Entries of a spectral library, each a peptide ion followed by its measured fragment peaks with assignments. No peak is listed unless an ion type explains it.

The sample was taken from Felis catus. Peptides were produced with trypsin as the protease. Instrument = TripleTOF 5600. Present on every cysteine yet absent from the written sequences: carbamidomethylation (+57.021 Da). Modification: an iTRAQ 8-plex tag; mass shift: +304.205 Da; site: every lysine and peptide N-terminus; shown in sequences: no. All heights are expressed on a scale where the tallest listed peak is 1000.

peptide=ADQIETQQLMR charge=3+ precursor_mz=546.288
- m/z 102.0561 intensidad 49 [immonium E]
- m/z 158.0914 intensidad 58 [y(1)-NH3]
- m/z 175.1192 intensidad 293 [y(1)]
- m/z 212.1024 intensidad 42 [internal TQ-H2O]
- m/z 230.1134 intensidad 101 [internal TQ]
- m/z 244.0923 intensidad 53 [internal DQ]
- m/z 257.1250 intensidad 44 [internal QQ]
- m/z 289.1348 intensidad 117 [y(2)-NH3]
- m/z 305.2096 intensidad 238 [cleaved tag]
- m/z 306.1594 intensidad 151 [y(2)]
- m/z 348.2505 intensidad 39 [a(1)]
- m/z 376.2468 intensidad 541 [b(1)]
- m/z 402.2136 intensidad 33 [y(3)-NH3]
- m/z 419.2432 intensidad 145 [y(3)]
- m/z 491.2734 intensidad 970 [b(2)]
- m/z 530.2833 intensidad 48 [y(4)-NH3]
- m/z 591.3339 intensidad 140 [a(3)]
- m/z 619.3315 intensidad 1000 [b(3)]
- m/z 658.3363 intensidad 86 [y(5)-NH3]
- m/z 675.3555 intensidad 177 [y(5)]
- m/z 732.4152 intensidad 99 [b(4)]
- m/z 776.4119 intensidad 461 [y(6)]
- m/z 861.4568 intensidad 44 [b(5)]
- m/z 887.4510 intensidad 152 [y(7)-H2O]
- m/z 905.4501 intensidad 451 [y(7)]
- m/z 1018.5323 intensidad 46 [y(8)]
Est. probability: 99%